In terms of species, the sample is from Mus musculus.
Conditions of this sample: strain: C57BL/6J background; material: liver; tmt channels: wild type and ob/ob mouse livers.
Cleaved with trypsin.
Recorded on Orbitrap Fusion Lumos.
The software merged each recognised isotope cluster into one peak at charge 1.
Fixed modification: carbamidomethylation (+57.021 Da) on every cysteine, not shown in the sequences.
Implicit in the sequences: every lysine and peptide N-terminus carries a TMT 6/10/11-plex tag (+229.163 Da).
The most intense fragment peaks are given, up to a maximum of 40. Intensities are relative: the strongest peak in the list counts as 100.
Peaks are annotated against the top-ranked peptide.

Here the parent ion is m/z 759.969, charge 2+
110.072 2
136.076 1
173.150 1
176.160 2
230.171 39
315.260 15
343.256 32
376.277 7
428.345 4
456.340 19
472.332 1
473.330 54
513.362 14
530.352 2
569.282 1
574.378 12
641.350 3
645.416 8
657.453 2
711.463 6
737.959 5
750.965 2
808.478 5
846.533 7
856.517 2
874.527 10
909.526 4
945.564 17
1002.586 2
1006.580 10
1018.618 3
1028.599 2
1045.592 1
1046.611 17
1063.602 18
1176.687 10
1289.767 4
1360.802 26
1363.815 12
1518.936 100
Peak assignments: y1 +K at 376.28 | y2 +P at 473.33 | y3 +T at 574.38 | y4 +A at 645.42 | y5 +Y at 808.48 | y6 +T at 909.53 | y7 +P at 1006.58 | y8 +G at 1063.60 | y9 +L at 1176.69 | b1 +L at 343.26 | b2 +L at 456.34 | b3 +G at 513.36 | b5 +PT at 711.46 | b6 +Y at 874.53 | b7 +A at 945.56 | b8 +T at 1046.61 | y8-H2O at 1045.59 | b6-H2O at 856.52 | b8-H2O at 1028.60 | a1 at 315.26 | a2 at 428.35 | a6 at 846.53 | a8 at 1018.62 | precursor-H2O^2 at 750.97 | precursor at 1518.94 | immonium Y at 136.08 | intact tag at 230.17
Suggested sequence: LLGPTYATPK
Certainty: 0.99
Formula: C66[13C]8H121N13[15N]2O18
Monoisotopic mass: 1517.9223 Da
Bond coverage: 9 of 9
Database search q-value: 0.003
From protein: Trifunctional enzyme subunit beta, mitochondrial (Hadhb, Q99JY0)
Location: 353-362
Precursor neutral mass: 1517.923 Da
Specificity: one end was not made by the enzyme